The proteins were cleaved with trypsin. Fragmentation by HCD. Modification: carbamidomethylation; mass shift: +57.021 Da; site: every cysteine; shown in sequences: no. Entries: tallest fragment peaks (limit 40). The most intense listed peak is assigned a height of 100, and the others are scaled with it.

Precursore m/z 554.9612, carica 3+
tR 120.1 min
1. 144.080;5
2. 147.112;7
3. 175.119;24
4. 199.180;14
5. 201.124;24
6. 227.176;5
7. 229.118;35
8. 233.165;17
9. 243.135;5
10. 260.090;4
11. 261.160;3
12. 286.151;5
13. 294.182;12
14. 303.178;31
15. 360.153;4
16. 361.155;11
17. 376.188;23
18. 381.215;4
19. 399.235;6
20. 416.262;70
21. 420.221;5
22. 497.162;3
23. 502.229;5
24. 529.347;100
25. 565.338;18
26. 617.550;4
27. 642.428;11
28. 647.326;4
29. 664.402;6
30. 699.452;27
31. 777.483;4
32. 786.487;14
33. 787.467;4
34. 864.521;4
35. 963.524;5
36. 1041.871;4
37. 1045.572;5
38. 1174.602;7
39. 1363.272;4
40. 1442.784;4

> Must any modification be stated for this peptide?
No.

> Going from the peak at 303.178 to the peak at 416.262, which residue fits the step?
The step is 113.084; leucine or isoleucine (L/I) has residue mass 113.084 and matches it.

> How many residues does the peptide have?
It contains 15 residues.

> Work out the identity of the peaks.
y1 = 175.119, int(IL-CO) = 199.180, a2 = 201.124, int(IL) = 227.176, b2 = 229.118, int(FI-CO) = 233.165, int(IE) = 243.135, int(GSD) = 260.090, int(FI) = 261.160, y2-NH3 = 286.151, y2 = 303.178, b3 = 376.188, y3-NH3 = 399.235, y3 = 416.262, y4 = 529.347, y5 = 642.428, y6 = 699.452, y7 = 786.487, y10 = 1045.572, y11 = 1174.602

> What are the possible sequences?
VEFIEGSDSGILLQR (99%)

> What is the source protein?
Thiamine ABC transporter (AZI86_09380, A0A150WSG0, Bdellovibrio bacteriovorus), residues 65 to 79 (other genes whose proteins hold it: 3).

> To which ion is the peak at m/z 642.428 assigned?
The peak at m/z 642.428 is the ion y5, which here means the last 5 residues (ILLQR), charge 1+.